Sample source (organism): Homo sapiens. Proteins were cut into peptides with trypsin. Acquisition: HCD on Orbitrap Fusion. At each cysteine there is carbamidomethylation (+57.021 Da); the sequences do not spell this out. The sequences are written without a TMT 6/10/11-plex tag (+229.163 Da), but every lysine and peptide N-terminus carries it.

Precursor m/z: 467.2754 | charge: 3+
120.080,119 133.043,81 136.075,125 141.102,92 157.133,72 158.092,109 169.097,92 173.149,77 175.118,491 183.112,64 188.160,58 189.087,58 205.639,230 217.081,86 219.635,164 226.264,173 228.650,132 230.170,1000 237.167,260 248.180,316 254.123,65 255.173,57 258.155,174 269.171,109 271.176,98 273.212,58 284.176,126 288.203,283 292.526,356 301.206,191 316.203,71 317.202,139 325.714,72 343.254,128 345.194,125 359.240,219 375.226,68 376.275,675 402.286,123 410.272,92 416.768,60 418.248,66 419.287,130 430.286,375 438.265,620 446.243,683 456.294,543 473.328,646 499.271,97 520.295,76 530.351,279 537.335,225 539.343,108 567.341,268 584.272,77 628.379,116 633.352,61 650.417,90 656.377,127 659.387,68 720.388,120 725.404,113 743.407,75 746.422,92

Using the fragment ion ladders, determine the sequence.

From precursor m/z 467.2754 and charge 3+, the neutral mass comes to 1398.804 Da.

y series, C-terminal residue first, counted from water plus a proton (19.018):
y1 376.275: +357.257 = K(+229.16)
y2 473.328: +97.053 = P
y3 633.352: +160.024 = C(+57.02)
y4 720.388: +87.036 = S
The last y ion falls 679.42 short of MH+, which corresponds to a stretch that the mass alone does not identify

b ions in order from the N-terminus, measured from a proton (1.007):
b1 317.202: +316.195 = S with the terminal +229.16
b2 430.286: +113.084 = L/I
b3 567.341: +137.055 = H

Across the two ladders, b 567.341 to the complement of y 720.388: 113.09 = L/I

Sequence matched: SIHISCPK (theoretical mass 1398.806 Da). The masses do not tell L from I, so that choice is not read from the ladders.

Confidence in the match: 99%
Labelled peaks: 133.043 [imm C(cam)], 230.170 [whole tag], 237.167 [y2++], 284.176 [b3++], 317.202 [b1], 375.226 [b5-H2O++], 376.275 [y1], 402.286 [a2], 430.286 [b2], 473.328 [y2], 567.341 [b3], 633.352 [y3], 720.388 [y4]